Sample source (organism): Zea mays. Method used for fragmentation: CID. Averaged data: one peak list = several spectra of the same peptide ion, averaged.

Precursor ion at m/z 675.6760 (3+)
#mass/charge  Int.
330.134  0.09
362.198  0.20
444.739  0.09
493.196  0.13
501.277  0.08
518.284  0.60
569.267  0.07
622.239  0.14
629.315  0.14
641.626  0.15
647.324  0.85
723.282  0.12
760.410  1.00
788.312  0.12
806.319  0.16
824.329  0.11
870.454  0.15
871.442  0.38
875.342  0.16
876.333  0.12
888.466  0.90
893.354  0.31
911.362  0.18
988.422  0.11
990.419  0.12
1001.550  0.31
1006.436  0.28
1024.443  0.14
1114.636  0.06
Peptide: SNQYETTSLIQIEGVNTK
Posterior probability: 99%
Close rivals: nothing close
Mods: none
Cleavages seen: 12 of 17
Peaks accounted for: 330.134 is b3 | 362.198 is y3 | 444.739 is y8++ | 493.196 is b4 | 501.277 is y9++ | 518.284 is y5 | 622.239 is b5 | 629.315 is y6-H2O | 647.324 is y6 | 723.282 is b6 | 760.410 is y7 | 806.319 is b7-H2O | 824.329 is b7 | 870.454 is y8-H2O | 871.442 is y8-NH3 | 888.466 is y8 | 893.354 is b8-H2O | 911.362 is b8 | 1001.550 is y9 | 1006.436 is b9-H2O | 1024.443 is b9 | 1114.636 is y10